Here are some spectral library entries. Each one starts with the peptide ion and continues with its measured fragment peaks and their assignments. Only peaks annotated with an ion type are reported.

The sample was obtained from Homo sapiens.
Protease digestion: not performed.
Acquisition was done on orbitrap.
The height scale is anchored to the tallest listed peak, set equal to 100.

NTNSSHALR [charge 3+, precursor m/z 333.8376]
1. 74.061=87% <imm(T)>
2. 86.097=17% <imm(L/I)>
3. 110.072=52% <imm(H)>
4. 175.120=42% <y1>
5. 216.098=10% <b2>
6. 288.203=24% <y2>
7. 359.241=80% <y3>
8. 496.302=100% <y4>
9. 583.333=60% <y5>
10. 652.352=13% <y6-H2O>
11. 670.363=98% <y6>
12. 767.379=53% <y7-NH3>
13. 784.406=19% <y7>
14. 868.433=7% <y8-NH3>
Conf.: almost certain, 99%

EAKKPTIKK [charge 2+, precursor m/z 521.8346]
1. 74.061=3% <imm(T)>
2. 84.081=23% <imm(K-NH3)>
3. 101.108=2% <imm(K)>
4. 102.056=2% <a1>
5. 129.103=99% <y1-H2O>
6. 130.086=16% <y1-NH3>
7. 147.113=29% <y1>
8. 173.093=6% <a2>
9. 183.076=3% <b2-H2O>
10. 201.087=4% <b2>
11. 257.197=8% <y2-H2O>
12. 275.209=11% <y2>
13. 294.182=3% <internal PTI-H2O>
14. 311.172=3% <b3-H2O>
15. 312.193=4% <internal PTI>
16. 439.778=7% <b8-H2O^2>
17. 489.341=2% <y4>
18. 568.383=10% <y5-H2O>
19. 569.372=2% <y5-NH3>
20. 586.393=37% <y5>
21. 637.370=2% <b6-H2O>
22. 696.478=6% <y6-H2O>
23. 714.488=19% <y6>
24. 750.450=17% <b7-H2O>
25. 768.462=8% <b7>
26. 842.578=19% <y7>
27. 896.557=23% <b8>
28. 1042.670=100% <precursor>
Conf.: almost certain, 99%

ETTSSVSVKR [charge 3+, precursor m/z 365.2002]
1. 84.044=62% <imm(E-H2O)>
2. 84.082=14% <imm(K-NH3)>
3. 102.056=16% <a1>
4. 175.120=24% <y1>
5. 213.087=8% <b2-H2O>
6. 245.162=14% <y4^2>
7. 294.695=17% <y5^2>
8. 303.214=16% <y2>
9. 329.207=7% <y6-H2O^2>
10. 372.723=7% <y7-H2O^2>
11. 402.282=13% <y3>
12. 489.315=87% <y4>
13. 588.382=33% <y5>
14. 675.421=79% <y6>
15. 762.444=100% <y7>
16. 863.500=25% <y8>
Conf.: almost certain, 99%